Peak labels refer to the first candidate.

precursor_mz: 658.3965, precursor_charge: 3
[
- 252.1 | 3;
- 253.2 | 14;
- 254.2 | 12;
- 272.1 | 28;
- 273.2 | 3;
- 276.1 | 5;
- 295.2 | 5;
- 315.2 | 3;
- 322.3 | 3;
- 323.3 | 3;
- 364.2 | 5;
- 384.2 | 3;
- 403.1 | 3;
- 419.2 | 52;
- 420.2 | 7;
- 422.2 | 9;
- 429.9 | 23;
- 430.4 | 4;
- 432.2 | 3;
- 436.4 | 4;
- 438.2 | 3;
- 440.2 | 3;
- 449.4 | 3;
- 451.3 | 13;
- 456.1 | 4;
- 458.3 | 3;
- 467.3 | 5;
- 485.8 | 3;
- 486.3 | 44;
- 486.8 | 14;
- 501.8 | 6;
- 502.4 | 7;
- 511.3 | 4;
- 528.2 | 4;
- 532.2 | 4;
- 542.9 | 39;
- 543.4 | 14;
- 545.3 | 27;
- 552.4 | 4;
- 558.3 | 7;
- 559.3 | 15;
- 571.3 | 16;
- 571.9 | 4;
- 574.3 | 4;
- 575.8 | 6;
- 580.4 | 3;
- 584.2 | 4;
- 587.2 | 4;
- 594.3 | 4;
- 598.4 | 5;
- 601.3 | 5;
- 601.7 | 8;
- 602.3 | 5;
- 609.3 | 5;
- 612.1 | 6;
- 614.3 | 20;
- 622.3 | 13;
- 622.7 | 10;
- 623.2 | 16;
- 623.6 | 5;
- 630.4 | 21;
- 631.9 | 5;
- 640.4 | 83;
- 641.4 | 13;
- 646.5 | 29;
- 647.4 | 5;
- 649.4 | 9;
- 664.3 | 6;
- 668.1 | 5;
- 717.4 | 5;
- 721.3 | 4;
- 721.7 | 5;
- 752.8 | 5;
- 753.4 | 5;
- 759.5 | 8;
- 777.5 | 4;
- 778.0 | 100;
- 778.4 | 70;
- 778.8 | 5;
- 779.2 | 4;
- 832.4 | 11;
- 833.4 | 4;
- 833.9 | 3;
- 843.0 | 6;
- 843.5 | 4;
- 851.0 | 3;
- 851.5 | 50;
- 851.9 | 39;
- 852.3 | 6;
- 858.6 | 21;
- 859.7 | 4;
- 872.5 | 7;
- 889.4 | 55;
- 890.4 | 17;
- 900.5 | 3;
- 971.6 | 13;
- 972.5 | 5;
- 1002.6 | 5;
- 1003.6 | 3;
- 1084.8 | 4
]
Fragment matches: y2 (272.1), y3 (419.2), y3 iso1 (420.2), b5^2+ (429.9), b6^2+ (486.3), y9^2+ (501.8), y4 (532.2), b7^2+ (542.9), y10^2+ (558.3), b8^2+ (571.3), y5 (646.5), y5 iso1 (647.4), y6 (717.4), b4 (759.5), b12^2+ (778.0), y7 (832.4), y7 iso1 (833.4), b13^2+ (851.5), b5 (858.6), b5 iso1 (859.7), y8 (889.4), y8 iso1 (890.4), b6 (971.6), b6 iso1 (972.5), y9 (1002.6), y9 iso1 (1003.6), b7 (1084.8)
Leading candidate: (+304.21)-LILDVLLGDANLFPR - high, 99%
Modified residues: a TMTpro tag on the N-terminus
Chemical formula: C86[13C]7H154N20[15N]2O24
Bond coverage: 10 of 14
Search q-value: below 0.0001
Protein match: Glucose-6-phosphate 1-dehydrogenase (zwf, A0A291Q587)
Location: 404-418
Precursor neutral mass: 1972.168 Da

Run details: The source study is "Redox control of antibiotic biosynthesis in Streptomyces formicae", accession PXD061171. The origin of the sample is Streptomyces formicae. Experimental condition: material: whole-cell biomass; medium: SFM agar; time: 5 days growth. The digestion used trypsin. Which instrument and fragmentation? Orbitrap Eclipse and CID. The fragment scans are low resolution (about ±0.5 m/z).